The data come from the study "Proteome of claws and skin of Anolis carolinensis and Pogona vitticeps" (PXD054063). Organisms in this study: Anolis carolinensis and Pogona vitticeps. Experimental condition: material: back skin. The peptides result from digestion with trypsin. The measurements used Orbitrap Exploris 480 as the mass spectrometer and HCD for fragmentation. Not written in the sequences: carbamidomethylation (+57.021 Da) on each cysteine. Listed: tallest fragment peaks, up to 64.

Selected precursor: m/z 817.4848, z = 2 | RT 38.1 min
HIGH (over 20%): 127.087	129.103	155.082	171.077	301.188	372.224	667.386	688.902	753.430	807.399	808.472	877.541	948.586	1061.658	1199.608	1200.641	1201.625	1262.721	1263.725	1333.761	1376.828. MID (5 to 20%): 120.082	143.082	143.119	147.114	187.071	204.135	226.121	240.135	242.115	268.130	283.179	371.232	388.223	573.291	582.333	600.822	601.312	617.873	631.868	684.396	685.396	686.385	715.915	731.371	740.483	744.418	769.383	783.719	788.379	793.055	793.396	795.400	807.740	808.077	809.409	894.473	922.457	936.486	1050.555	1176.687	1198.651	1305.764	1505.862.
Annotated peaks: 147.114 = y1, 204.135 = y2, 301.188 = y3, 372.224 = y4, 740.483 = y7, 877.541 = y8, 948.586 = y9, 1061.658 = y10, 1176.687 = y11, 1263.725 = y12, 1376.828 = y13, 688.902 = y13++, 1505.862 = y14, 753.430 = y14++, 371.232 = b3, 573.291 = b5, 686.385 = b6, 894.473 = b8, 1050.555 = b9, 582.333 = b10++, 1262.721 = b11, 631.868 = b11++, 1333.761 = b12, 667.386 = b12++, 715.915 = b13++, 744.418 = b14++, 129.103 = y1-H2O, 283.179 = y3-H2O, 240.135 = b2-H2O, 1305.764 = a12, 808.472 = p-H2O++, 127.087 = PG-CO internal, 155.082 = PG internal, 226.121 = APG internal
Best candidate: KELSDIAHRIVAPGK
ID confidence: 90%
Modifications: none
Elemental formula: C72H124N22O21
Mass error: +14.6 ppm
Share of listed intensity explained: 68%
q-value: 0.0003
Protein match: Fructose-bisphosphate aldolase (ALDOA, A0A6J0U140)
Position in protein: 14-28
Protein's organism: Pogona vitticeps
Observed mass: 1632.955 Da
Order not shown by the fragments: none